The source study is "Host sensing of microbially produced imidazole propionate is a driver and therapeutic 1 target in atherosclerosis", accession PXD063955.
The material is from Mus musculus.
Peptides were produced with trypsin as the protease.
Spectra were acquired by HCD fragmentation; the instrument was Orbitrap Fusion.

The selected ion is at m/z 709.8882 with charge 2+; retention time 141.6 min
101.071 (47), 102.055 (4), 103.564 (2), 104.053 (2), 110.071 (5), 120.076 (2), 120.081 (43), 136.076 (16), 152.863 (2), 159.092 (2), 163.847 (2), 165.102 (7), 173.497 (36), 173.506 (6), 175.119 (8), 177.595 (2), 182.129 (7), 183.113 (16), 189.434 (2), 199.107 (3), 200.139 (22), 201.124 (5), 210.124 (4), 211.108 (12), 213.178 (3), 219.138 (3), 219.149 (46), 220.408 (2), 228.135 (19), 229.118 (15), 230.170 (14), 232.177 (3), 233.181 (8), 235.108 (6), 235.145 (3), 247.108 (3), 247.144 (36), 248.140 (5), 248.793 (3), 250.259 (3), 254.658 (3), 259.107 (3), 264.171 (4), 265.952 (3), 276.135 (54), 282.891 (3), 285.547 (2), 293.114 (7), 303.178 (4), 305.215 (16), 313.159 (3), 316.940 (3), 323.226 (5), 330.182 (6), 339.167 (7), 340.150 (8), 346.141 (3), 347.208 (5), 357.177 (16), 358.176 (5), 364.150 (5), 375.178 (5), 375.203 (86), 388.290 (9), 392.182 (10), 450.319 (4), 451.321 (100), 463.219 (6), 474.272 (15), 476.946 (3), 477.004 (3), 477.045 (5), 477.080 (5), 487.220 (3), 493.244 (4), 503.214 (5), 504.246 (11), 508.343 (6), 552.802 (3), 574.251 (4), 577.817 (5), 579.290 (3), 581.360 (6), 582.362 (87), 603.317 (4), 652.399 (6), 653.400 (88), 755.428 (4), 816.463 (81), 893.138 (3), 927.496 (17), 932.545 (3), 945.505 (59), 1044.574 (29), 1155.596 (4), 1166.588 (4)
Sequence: VFQVEYAMK(tmtpro) [99%]
PTMs: a TMTpro tag on K9; Elemental formula: C60[13C]7H104N12[15N]2O17S; Calculated mass: 1417.7600 Da; Explained intensity: 78%; Cleavages seen: 7 of 8; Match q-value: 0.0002; Protein match: Proteasome subunit alpha type-3 (Psma3, O70435); Residues: 21-29; Order taken from the database: V1-F2
Peak annotations: 451.321 y1, 582.362 y2, 653.400 y3, 816.463 y4, 945.505 y5, 1044.574 y6, 247.144 b2, 375.203 b3, 474.272 b4, 603.317 b5, 927.496 y5-H2O, 1155.596 y7-NH3, 577.817 y7-H2O²⁺, 358.176 b3-NH3, 219.149 a2, 347.208 a3, 200.139 internal QV-CO, 201.124 internal VE-CO, 211.108 internal VE-H2O, 228.135 internal QV, 229.118 internal VE, 235.108 internal YA, 248.140 internal FQ-CO, 276.135 internal FQ, 293.114 internal EY, 339.167 internal QVE-H2O, 346.141 internal EYA-H2O, 357.177 internal QVE, 364.150 internal EYA, 392.182 internal VEY, 463.219 internal VEYA, 504.246 internal FQVE, 101.071 imm. Q, 102.055 imm. E, 104.053 imm. M, 120.081 imm. F, 136.076 imm. Y, 305.215 cleaved tag